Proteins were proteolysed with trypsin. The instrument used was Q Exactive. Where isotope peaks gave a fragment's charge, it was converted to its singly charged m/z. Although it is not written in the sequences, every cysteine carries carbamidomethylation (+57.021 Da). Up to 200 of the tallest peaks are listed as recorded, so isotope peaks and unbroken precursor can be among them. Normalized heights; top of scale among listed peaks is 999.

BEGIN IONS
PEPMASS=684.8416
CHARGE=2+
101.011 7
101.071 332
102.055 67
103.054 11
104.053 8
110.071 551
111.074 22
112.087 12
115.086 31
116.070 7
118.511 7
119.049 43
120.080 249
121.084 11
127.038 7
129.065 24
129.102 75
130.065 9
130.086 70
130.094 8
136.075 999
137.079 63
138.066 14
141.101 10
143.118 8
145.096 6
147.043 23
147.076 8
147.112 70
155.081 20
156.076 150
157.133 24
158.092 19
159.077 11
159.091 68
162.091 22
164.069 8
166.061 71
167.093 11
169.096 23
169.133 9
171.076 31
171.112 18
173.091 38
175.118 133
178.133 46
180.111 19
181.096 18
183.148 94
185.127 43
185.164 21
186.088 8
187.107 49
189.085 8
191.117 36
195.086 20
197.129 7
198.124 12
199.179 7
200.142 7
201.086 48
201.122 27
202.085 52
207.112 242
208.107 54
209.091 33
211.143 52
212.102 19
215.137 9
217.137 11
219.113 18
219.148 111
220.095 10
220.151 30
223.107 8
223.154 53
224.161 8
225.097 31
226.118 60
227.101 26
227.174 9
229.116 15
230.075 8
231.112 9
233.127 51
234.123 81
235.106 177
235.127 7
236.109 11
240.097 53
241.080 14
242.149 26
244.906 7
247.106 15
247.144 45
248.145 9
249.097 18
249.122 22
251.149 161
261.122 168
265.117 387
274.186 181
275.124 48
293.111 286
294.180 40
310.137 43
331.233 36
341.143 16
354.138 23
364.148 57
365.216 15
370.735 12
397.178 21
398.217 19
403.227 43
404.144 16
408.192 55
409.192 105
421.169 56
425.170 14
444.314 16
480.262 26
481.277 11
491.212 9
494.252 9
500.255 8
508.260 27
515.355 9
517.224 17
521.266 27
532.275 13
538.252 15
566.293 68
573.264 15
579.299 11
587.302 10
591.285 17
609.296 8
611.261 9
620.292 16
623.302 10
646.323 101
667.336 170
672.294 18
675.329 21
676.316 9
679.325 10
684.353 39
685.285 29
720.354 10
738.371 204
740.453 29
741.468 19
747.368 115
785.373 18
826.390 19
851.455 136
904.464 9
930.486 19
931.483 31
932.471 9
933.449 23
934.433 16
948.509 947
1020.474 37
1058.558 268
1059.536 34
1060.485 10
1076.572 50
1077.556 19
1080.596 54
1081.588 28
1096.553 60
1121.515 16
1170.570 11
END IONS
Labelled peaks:
ion	m/z
y1 +R	175.118
y2 +V	274.186
y3 +E	403.227
y4 +Y	566.293
y5 +T	667.336
y6 +A	738.371
y7 +L	851.455
y8 +P	948.509
y9 +Q	1076.572
b2 +YE	293.111
b3 +Q	421.169
y1-NH3	158.092
y8-NH3	931.483
y9-H2O	1058.558
y9-NH3	1059.536
b3-NH3	404.144
b7-H2O	785.373
a2	265.117
int(AT-CO)	145.096
int(AT-H2O)	155.081
int(LA-CO)	157.133
int(AT)	173.091
int(PL-CO)	183.148
int(LA)	185.127
int(QP-CO)	198.124
int(EV-CO)	201.122
int(PL)	211.143
int(QP)	226.118
int(EV)	229.116
int(PLATYE)	675.329
immonium Q	101.071
immonium E	102.055
immonium R-NH3	112.087
immonium Y	136.075
immonium Y 13C	137.079
Proposed sequence: YEQPLATYEVR, probability 0.99
Mods: none; Monoisotopic mass: 1367.6721 Da; Bonds covered: 9 of 10; Precursor neutral mass: 1367.669 Da